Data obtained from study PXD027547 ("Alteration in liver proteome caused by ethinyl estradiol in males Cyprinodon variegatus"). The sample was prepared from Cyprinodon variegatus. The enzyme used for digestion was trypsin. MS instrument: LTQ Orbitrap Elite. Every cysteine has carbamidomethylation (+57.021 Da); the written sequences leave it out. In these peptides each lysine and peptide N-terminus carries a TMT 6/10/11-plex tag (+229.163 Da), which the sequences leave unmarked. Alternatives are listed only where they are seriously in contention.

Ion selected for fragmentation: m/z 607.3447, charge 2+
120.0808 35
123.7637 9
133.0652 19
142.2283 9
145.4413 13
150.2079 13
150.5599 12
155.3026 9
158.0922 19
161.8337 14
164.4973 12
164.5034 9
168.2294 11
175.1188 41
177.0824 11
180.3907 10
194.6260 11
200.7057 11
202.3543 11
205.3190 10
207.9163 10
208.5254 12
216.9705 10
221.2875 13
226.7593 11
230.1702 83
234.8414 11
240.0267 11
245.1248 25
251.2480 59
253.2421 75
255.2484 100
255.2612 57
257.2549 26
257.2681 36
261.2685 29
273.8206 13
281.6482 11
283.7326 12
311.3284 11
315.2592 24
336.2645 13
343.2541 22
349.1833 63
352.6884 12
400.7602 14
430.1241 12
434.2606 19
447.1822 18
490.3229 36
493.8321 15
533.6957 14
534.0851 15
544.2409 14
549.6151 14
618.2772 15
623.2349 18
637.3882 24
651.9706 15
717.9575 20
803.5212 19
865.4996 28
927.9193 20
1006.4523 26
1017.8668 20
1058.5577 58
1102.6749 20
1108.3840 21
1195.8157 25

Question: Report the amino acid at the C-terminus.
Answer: Arginine (R).

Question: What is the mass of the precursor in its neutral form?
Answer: 1212.675 Da, calculated as (m/z − 1.00728) × 2.

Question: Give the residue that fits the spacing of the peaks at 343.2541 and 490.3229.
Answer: They sit 147.0688 apart, and that matches phenylalanine (F) (residue mass 147.0684).

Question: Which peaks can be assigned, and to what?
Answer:
m/z 175.1188: y1
m/z 349.1833: y3
m/z 343.2541: b1
m/z 490.3229: b2
m/z 637.3882: b3
m/z 865.4996: b5
m/z 158.0922: y1-NH3
m/z 245.1248: y2-NH3
m/z 447.1822: y4-NH3
m/z 315.2592: a1
m/z 120.0808: imm. F
m/z 230.1702: intact tag

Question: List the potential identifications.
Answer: LFFLDSSR (95%)

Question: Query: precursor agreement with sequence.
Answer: A theoretical m/z of 607.3426 puts the error at +3.5 ppm.